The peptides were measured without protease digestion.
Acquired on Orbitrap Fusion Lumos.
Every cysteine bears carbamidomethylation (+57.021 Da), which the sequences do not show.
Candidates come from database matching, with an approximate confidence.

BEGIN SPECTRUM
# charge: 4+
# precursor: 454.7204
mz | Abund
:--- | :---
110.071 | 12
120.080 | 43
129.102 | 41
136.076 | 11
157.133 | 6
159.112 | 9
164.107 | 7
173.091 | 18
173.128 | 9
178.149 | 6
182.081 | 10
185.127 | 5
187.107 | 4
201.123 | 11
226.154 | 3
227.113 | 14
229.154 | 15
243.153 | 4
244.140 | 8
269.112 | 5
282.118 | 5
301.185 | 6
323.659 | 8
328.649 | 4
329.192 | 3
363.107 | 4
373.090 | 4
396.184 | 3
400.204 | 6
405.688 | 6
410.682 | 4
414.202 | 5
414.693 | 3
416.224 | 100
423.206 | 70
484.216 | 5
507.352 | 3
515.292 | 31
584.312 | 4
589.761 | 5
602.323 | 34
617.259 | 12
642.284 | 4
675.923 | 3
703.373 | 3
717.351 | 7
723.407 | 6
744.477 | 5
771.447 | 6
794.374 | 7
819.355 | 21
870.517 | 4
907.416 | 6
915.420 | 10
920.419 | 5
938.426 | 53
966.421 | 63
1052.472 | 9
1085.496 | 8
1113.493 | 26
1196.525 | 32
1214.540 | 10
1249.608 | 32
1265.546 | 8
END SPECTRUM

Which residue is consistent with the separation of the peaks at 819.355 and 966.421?
The interval measures 147.066 and matches phenylalanine (F), residue mass 147.068.

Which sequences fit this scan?
GSHSMRYFFTSVSRPG
Chance of being right: 0.99

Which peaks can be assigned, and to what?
{"110.071": "immonium H", "120.080": "immonium F", "136.076": "immonium Y", "159.112": "internal SV-CO", "173.091": "y2", "187.107": "internal SV", "244.140": "internal SR", "282.118": "b3", "328.649": "b6^2+", "329.192": "y3", "416.224": "y4", "515.292": "y5", "584.312": "y6-H2O", "602.323": "y6", "642.284": "b11-H2O^2+", "703.373": "y7", "819.355": "b7", "938.426": "a8", "966.421": "b8", "1085.496": "a9", "1113.493": "b9", "1196.525": "b10-H2O", "1214.540": "b10"}

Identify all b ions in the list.
b3, b6, b7, b8, b9 and b10.

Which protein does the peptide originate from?
HLA class I histocompatibility antigen, A alpha chain (HLA-A, P04439, Homo sapiens), residues 25 to 40.

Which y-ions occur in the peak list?
y2, y3, y4, y5, y6 and y7.